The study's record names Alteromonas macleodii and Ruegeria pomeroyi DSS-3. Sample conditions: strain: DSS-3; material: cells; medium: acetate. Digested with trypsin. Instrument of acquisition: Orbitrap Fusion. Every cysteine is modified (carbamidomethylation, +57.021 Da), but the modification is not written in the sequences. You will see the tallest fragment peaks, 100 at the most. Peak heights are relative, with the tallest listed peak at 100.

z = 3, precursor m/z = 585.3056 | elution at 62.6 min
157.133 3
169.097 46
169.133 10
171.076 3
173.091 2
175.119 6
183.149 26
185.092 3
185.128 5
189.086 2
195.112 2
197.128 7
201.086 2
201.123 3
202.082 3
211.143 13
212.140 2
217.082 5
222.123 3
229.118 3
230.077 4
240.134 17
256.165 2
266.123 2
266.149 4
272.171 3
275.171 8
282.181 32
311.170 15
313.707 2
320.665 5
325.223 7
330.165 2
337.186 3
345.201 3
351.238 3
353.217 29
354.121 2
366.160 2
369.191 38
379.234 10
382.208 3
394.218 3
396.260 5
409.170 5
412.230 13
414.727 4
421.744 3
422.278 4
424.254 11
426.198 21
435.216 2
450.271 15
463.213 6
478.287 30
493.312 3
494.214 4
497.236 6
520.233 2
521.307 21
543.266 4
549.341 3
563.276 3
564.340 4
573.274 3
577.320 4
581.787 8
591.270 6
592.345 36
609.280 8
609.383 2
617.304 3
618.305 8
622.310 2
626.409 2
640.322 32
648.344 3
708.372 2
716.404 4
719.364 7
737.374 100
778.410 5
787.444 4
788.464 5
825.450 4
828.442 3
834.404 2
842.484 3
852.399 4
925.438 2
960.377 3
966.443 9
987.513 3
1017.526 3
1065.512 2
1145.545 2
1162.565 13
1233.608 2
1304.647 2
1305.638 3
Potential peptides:
#1 APAPIAAPVNDPPMHGAK	98%
Monoisotopic mass: 1752.8981 Da | Explained intensity: 76% | Bonds covered: 14 of 17 | From protein: DUF4177 domain-containing protein (SPO2848, Q5LPK0) | Neutral mass: 1752.895 Da
Annotated peaks:
int. IA-CO	157.133
b2	169.097
int. PV-CO	169.133
int. PI-CO	183.149
int. IA	185.128
int. PP	195.112
int. PV	197.128
y2-NH3	201.123
int. ND-CO	202.082
int. PI	211.143
a3	212.140
b3-H2O	222.123
int. ND	230.077
b3	240.134
int. IAA	256.165
int. HGA	266.123
int. PAP	266.149
y3	275.171
int. API	282.181
int. PVN	311.170
y6++	320.665
b4	337.186
int. APIA	353.217
int. PMH	366.160
y7++	369.191
int. PAPI	379.234
int. APVN	382.208
y4-H2O	394.218
y4	412.230
a5	422.278
int. PVND	426.198
b5	450.271
int. PPMH	463.213
a6	493.312
int. PMHGA	494.214
int. PPMHG	520.233
b6	521.307
y5	543.266
int. PIAAPV	549.341
y11-NH3++	573.274
y11++	581.787
int. PPMHGA	591.270
b7	592.345
y12++	617.304
y6	640.322
y7	737.374
b9	788.464
y8	852.399
y9	966.443
b11	1017.526
y10	1065.512
y11-NH3	1145.545
y11	1162.565
y12	1233.608
y13	1304.647